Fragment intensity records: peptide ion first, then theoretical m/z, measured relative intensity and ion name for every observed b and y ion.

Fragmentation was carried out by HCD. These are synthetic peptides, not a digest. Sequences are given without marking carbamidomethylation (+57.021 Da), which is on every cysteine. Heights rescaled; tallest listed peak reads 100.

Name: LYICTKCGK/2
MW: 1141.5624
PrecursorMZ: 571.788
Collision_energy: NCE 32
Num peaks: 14
147.11 14 y1
204.13 6 y2
277.15 73 b2
364.16 26 y3
377.17 17 y6^2
390.24 5 b3
433.71 46 y7^2
492.26 13 y4
515.25 39 y8^2
593.31 33 y5
753.34 100 y6
866.42 92 y7
996.46 2 b8
1029.49 15 y8

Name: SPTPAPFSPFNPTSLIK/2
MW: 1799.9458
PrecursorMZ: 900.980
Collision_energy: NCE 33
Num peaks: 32
147.11 15 y1
185.09 36 b2
260.20 13 y2
286.14 32 b3
373.28 6 y3
383.19 8 b4
454.23 34 b5
460.31 8 y4
508.79 7 y9^2
551.28 2 b6
552.31 11 y10^2
561.36 1 y5
658.41 39 y6
674.37 90 y12^2
698.35 6 b7
709.89 11 y13^2
758.41 41 y14^2
772.46 13 y7
785.38 5 b8
808.94 11 y15^2
857.46 3 y16^2
919.52 5 y8
1016.58 78 y9
1029.50 5 b10
1103.61 47 y10
1143.55 13 b11
1250.68 19 y11
1347.73 100 y12
1418.77 15 y13
1515.82 41 y14
1541.76 2 b15
1616.87 10 y15

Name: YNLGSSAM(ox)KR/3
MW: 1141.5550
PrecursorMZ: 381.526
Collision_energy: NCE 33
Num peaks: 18
175.12 82 y1
225.63 2 y3^2
261.15 10 y4^2
278.11 57 b2
303.21 54 y2
304.66 41 y5^2
348.18 45 y6^2
376.69 70 y7^2
391.20 2 b3
433.23 32 y8^2
450.25 42 y3
490.25 5 y9^2
521.29 41 y4
535.25 2 b5
608.32 53 y5
695.35 35 y6
752.37 100 y7
865.46 3 y8

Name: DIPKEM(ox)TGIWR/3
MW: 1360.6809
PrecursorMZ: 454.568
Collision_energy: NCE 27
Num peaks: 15
175.12 2 y1
229.12 7 b2
237.64 1 y3^2
326.17 1 b3
361.20 3 y2
454.27 6 b4
474.28 1 y3
501.25 1 b9^2
518.77 10 y8^2
531.30 3 y4
567.29 100 y9^2
632.35 3 y5
779.39 2 y6
908.43 8 y7
1036.52 1 y8

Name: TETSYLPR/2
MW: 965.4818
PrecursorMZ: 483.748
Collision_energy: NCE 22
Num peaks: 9
175.12 11 y1
231.10 84 b2
272.17 15 y2
332.15 11 b3
368.70 10 y6^2
385.26 16 y3
548.32 19 y4
635.35 28 y5
736.40 100 y6